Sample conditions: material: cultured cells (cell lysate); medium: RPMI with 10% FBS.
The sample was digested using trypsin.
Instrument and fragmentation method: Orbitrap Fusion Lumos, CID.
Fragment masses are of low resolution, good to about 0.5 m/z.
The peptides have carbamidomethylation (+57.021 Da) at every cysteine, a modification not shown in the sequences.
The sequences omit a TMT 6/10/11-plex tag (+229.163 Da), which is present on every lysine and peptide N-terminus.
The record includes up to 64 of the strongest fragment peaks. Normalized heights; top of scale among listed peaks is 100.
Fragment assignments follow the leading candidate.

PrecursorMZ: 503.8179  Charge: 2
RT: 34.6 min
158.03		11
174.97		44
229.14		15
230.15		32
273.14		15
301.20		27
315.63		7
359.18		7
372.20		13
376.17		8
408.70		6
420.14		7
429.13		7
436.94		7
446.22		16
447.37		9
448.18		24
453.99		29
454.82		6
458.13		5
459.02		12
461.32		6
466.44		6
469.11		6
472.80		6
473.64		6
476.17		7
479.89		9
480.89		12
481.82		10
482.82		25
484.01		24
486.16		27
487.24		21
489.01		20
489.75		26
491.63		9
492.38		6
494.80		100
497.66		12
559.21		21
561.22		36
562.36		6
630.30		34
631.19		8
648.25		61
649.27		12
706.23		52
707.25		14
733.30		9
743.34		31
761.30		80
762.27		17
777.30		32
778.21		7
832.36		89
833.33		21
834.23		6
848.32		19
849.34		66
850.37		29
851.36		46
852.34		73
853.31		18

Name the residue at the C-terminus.
R, arginine.

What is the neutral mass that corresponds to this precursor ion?
Taking the proton mass 1.00728 off the m/z and then multiplying by 2 gives 1005.621 Da.

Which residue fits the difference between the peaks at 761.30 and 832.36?
Between the peaks lies a gap of 71.06, matching alanine (A), for which the residue mass is 71.04.

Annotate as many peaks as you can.
- 174.97: y1 +R
- 359.18: y3 +LA
- 446.22: y4 +S
- 559.21: y5 +L
- 706.23: y6 +F
- 301.20: b1 +A
- 448.18: b2 +F
- 561.22: b3 +L
- 648.25: b4 +S
- 761.30: b5 +L
- 832.36: b6 +A
- 429.13: y4-NH3
- 743.34: b5-H2O
- 273.14: a1
- 420.14: a2
- 733.30: a5
- 494.80: precursor-H2O++
- 562.36: b3 isotope
- 649.27: b4 isotope
- 707.25: y6 isotope
- 762.27: b5 isotope
- 833.33: b6 isotope

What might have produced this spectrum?
AFLSLAR
Match probability: 0.99

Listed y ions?
y1, y3, y4, y5 and y6.